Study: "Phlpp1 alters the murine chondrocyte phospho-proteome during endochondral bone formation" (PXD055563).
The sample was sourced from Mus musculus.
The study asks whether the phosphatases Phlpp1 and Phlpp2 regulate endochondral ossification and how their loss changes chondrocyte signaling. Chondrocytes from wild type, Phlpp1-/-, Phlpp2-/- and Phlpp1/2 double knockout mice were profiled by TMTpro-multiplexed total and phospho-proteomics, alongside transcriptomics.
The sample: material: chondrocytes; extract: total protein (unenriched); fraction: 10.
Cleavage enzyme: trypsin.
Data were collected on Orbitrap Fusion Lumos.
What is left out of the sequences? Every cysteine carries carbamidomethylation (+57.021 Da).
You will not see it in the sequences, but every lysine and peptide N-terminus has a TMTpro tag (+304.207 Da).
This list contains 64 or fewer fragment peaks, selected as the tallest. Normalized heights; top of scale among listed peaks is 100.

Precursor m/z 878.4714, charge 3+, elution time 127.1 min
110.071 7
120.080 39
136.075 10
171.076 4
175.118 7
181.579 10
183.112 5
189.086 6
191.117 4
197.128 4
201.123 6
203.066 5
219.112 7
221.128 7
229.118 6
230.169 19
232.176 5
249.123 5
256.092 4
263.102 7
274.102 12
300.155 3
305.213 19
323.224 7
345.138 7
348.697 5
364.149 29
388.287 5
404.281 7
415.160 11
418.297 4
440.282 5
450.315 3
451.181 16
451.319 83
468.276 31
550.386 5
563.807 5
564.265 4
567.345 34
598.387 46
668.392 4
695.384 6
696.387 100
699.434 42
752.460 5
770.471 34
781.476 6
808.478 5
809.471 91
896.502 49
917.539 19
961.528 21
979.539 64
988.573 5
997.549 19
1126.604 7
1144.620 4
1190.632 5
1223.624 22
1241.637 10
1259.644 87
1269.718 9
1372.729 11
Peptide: YVELSTFDIASDAFATFK 99%
Mods: only the fixed ones
Chemical formula: C111[13C]14H187N21[15N]4O36
Explained intensity: 85%
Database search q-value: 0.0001
Taxon: Mus musculus
Observed mass: 2632.392 Da
Order not shown by the fragments: S11-D12
Fragment ions: y1+ = 451.32, y2+ = 598.39, y3+ = 699.43, y4+ = 770.47, y5+ = 917.54, y6+ = 988.57, y8+ = 1190.63, b1+ = 468.28, b2+ = 567.35, b3+ = 696.39, b4+ = 809.47, b5+ = 896.50, b6+ = 997.55, b7+ = 1144.62, b8+ = 1259.64, b9+ = 1372.73, y4-H2O+ = 752.46, b6-H2O+ = 979.54, b7-H2O+ = 1126.60, b8-H2O+ = 1241.64, a1+ = 440.28, a3+ = 668.39, a4+ = 781.48, int(ST-H2O) = 171.08, int(LS-H2O) = 183.11, int(ST) = 189.09, int(AF-CO) = 191.12, int(LS) = 201.12, int(SD) = 203.07, int(AF) = 219.11, int(TF-CO) = 221.13, int(VE) = 229.12, int(TF) = 249.12, int(ASD-H2O) = 256.09, int(FD) = 263.10, int(ASD) = 274.10, int(DIA) = 300.16, int(ASDA) = 345.14, int(TFD) = 364.15, int(STFD) = 451.18, F immonium = 120.08, Y immonium = 136.08, tag ion = 305.21